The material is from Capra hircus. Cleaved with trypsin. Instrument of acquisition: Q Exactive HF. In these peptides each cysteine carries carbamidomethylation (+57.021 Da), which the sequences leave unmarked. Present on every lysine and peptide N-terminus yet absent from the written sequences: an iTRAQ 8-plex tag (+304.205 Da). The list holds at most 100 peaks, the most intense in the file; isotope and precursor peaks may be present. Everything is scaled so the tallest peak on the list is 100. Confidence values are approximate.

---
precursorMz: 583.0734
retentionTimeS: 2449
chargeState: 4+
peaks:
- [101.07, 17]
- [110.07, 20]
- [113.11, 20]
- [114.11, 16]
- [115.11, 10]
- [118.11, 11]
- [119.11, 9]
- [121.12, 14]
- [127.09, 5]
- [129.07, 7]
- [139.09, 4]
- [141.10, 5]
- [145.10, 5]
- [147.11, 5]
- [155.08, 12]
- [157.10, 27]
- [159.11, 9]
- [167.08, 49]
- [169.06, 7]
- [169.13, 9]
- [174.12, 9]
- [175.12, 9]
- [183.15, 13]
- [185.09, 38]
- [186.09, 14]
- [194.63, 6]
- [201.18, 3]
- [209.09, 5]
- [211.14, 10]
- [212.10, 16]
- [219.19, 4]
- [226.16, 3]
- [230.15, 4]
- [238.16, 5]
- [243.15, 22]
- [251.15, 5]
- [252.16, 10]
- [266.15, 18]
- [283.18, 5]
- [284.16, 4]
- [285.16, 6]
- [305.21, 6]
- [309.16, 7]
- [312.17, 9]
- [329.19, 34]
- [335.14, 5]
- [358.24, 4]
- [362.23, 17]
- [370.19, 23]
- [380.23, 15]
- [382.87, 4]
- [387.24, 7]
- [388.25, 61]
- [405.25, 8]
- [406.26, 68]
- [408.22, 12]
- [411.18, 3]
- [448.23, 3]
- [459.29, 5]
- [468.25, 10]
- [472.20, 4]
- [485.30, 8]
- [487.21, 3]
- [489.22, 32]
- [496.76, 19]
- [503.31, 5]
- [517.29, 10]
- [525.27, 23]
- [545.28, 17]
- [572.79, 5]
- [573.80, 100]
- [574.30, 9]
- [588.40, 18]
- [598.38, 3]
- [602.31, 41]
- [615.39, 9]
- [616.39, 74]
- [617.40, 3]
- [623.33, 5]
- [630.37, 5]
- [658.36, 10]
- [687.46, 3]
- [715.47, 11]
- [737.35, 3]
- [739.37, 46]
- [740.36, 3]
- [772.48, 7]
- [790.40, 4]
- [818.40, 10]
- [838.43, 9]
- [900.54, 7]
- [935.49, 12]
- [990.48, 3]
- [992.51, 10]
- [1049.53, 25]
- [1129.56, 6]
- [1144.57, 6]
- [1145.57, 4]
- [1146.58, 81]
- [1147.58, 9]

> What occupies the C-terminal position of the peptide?
R (arginine).

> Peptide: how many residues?
20 residues long.

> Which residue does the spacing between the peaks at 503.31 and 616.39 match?
Subtraction gives 113.08, which matches the residue mass of leucine or isoleucine (L/I) (113.08).

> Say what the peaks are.
101.07 is immonium Q, 110.07 is immonium H, 113.11 is reporter ion, 114.11 is reporter ion, 115.11 is reporter ion, 118.11 is reporter ion, 119.11 is reporter ion, 121.12 is reporter ion, 127.09 is int. PG-CO, 155.08 is int. PG, 157.10 is int. VG, 167.08 is int. PS-H2O, 175.12 is y1, 183.15 is int. PI-CO, 185.09 is int. PS, 186.09 is int. GQ, 211.14 is int. PI, 212.10 is int. PGG, 251.15 is int. HL, 266.15 is int. PSV-H2O, 284.16 is int. PSV, 285.16 is int. VGQ, 309.16 is int. PGGP, 312.17 is y3-NH3, 329.19 is y3, 370.19 is y6^2, 382.87 is y11^3, 406.26 is b1, 408.22 is int. PGGPV, 411.18 is int. HLC, 468.25 is y8^2, 472.20 is y4-NH3, 485.30 is b2-H2O, 489.22 is y4, 496.76 is y9^2, 503.31 is b2, 525.27 is y10^2, 545.28 is int. PGGPVH, 573.80 is y11^2, 574.30 is y11^2 iso1, 588.40 is a3, 598.38 is b3-H2O, 602.31 is y5, 616.39 is b3, 617.40 is b3 iso1, 623.33 is y12^2, 715.47 is b4, 739.37 is y6, 772.48 is b5, 838.43 is y7, 900.54 is b6, 935.49 is y8, 992.51 is y9, 1049.53 is y10, 1129.56 is y11-NH3, 1146.58 is y11, 1147.58 is y11 iso1

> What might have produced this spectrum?
TPIVGQPSVPGGPVHLCPGR, probability 99%

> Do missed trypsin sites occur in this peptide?
Count: 0.